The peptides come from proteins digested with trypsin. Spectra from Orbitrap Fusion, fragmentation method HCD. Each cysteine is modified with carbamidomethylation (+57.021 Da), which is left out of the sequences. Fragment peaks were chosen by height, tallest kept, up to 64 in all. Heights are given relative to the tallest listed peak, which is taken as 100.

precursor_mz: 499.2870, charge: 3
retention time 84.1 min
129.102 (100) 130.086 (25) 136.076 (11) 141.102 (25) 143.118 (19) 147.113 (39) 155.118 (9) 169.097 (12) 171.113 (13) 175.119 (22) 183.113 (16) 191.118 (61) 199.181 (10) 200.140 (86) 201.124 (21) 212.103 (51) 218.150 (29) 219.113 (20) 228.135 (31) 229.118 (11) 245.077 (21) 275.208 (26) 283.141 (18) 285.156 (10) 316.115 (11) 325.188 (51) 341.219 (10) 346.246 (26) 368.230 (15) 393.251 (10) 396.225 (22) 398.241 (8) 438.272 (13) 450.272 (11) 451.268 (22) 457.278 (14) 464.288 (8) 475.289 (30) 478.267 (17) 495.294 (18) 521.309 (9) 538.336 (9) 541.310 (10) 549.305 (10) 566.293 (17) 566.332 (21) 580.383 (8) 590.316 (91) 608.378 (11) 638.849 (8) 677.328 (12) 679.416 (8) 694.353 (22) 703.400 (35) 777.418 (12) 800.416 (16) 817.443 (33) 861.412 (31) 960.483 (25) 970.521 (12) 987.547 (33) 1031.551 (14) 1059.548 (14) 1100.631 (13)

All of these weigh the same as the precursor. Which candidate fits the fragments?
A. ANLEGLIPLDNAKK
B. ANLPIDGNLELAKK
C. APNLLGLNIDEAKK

C fits best.

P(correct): 0.99
Ion assignments: y1-H2O (129.102), y5 (590.316), int. PNL (325.188), y1 (147.113), y6 (703.400), y9 (987.547), y7 (817.443), y4 (475.289), y2 (275.208), y3 (346.246), y1-NH3 (130.086), a2 (141.102), b4 (396.225), b6 (566.332), b3 (283.141), int. PNLLG (495.294), y7-NH3 (800.416), a4 (368.230), y4-H2O (457.278), y10 (1100.631), int. PNLL (438.272), y9-NH3 (970.521), b2 (169.097), int. DEA (316.115), int. PNLLGL (608.378), int. NLL (341.219), b6-NH3 (549.305), int. GLN (285.156), a6 (538.336), int. NLLG (398.241), b7 (679.416)